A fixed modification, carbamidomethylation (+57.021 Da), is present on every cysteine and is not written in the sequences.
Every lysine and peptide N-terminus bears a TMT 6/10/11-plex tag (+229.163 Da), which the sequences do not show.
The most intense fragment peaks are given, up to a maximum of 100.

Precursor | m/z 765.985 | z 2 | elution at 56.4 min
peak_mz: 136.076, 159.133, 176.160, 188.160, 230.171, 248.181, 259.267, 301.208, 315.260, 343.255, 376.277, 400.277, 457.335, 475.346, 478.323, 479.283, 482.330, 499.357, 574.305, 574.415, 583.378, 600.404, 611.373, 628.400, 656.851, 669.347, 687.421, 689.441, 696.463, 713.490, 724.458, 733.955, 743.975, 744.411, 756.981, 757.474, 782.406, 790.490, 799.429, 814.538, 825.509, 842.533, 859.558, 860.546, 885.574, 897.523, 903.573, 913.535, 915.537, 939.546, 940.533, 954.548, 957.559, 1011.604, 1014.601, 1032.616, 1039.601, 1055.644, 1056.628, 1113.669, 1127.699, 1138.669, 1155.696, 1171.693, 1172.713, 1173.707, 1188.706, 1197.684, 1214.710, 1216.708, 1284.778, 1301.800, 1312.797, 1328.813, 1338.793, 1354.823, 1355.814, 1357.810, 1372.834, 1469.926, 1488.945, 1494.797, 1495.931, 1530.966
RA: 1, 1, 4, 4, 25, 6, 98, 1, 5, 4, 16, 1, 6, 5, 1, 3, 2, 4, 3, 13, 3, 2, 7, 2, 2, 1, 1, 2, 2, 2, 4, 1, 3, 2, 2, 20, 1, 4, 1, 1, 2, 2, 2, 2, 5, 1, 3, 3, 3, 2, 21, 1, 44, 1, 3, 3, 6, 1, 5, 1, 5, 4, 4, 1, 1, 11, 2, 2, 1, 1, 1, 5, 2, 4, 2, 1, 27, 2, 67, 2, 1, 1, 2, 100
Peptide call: LREITDVVK 99%
Modifications: only the fixed ones | Chemical formula: C63[13C]8H125N15[15N]2O19 | Theoretical neutral mass: 1529.9547 Da | From protein: Transaldolase (tal, P19669) | Protein positions: 44-52 | Species: Bacillus subtilis | Residues the ladder does not order: none
Annotation: whole tag at 230.171 | a1 at 315.260 | b1 at 343.255 | y1 at 376.277 | y2-H2O at 457.335 | y2 at 475.346 | b6++ at 479.283 | b2-NH3 at 482.330 | b2 at 499.357 | y3 at 574.415 | a3 at 600.404 | b3-NH3 at 611.373 | b3 at 628.400 | y4 at 689.441 | b4-NH3 at 724.458 | prec-H2O++ at 756.981 | prec-NH3++ at 757.474 | y5 at 790.490 | a5 at 814.538 | b5-NH3 at 825.509 | b5 at 842.533 | y6 at 903.573 | b6-H2O at 939.546 | b6-NH3 at 940.533 | b6 at 957.559 | y7-H2O at 1014.601 | y7 at 1032.616 | b7-NH3 at 1039.601 | b7 at 1056.628 | a8 at 1127.699 | b8-NH3 at 1138.669 | b8 at 1155.696 | y8-NH3 at 1171.693 | prec at 1530.966

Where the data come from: Taxonomy: Bacillus subtilis PY79. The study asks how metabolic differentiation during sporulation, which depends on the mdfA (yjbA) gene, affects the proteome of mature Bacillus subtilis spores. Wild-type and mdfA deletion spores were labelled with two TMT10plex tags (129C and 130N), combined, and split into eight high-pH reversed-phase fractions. Sample details: strain: PY79; material: mature spores; extract: high pH reversed-phase peptide fraction; fraction: 5. The digesting enzyme was trypsin. For these measurements the instrument was Orbitrap Fusion.